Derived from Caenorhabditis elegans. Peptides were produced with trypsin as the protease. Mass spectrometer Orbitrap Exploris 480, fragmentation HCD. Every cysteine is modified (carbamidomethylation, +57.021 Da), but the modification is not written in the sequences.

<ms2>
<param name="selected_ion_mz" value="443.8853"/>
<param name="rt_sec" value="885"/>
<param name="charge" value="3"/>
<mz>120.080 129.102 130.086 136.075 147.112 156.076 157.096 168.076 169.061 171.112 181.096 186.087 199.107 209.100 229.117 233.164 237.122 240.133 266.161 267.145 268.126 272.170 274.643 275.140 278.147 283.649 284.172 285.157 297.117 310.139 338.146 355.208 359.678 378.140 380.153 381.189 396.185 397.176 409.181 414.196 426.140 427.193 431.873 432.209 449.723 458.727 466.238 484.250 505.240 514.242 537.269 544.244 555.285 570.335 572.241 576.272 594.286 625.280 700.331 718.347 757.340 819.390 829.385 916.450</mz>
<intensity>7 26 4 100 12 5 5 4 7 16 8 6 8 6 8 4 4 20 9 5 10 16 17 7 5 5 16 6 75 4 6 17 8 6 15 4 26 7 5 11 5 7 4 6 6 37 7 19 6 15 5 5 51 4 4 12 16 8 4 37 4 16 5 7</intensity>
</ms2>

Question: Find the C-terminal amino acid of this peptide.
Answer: K = lysine.

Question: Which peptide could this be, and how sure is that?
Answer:
* QGVEPTYAEAHK: secure

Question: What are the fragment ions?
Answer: [(147.11, "y1"), (284.17, "y2"), (355.21, "y3"), (484.25, "y4"), (555.29, "y5"), (278.15, "y5 2+"), (718.35, "y6"), (359.68, "y6 2+"), (819.39, "y7"), (916.45, "y8"), (458.73, "y8 2+"), (186.09, "b2"), (285.16, "b3"), (414.20, "b4"), (129.10, "y1-H2O"), (130.09, "y1-NH3"), (266.16, "y2-H2O"), (466.24, "y4-H2O"), (537.27, "y5-H2O"), (700.33, "y6-H2O"), (449.72, "y8-H2O 2+"), (514.24, "y9-H2O 2+"), (168.08, "b2-H2O"), (169.06, "b2-NH3"), (267.15, "b3-H2O"), (268.13, "b3-NH3"), (396.19, "b4-H2O"), (594.29, "b6-H2O"), (757.34, "b7-H2O"), (157.10, "int(GV)"), (171.11, "int(PT-CO)"), (181.10, "int(PT-H2O)"), (199.11, "int(PT)"), (229.12, "int(VE)"), (338.15, "int(EAH)"), (409.18, "int(AEAH)"), (136.08, "Imm-Y")]

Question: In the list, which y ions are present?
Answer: y1, y2, y3, y4, y5, y6, y7 and y8.

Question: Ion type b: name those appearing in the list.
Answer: b2, b3 and b4.

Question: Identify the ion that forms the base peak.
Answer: That's Imm-Y at m/z 136.075, in other words the immonium ion of tyrosine.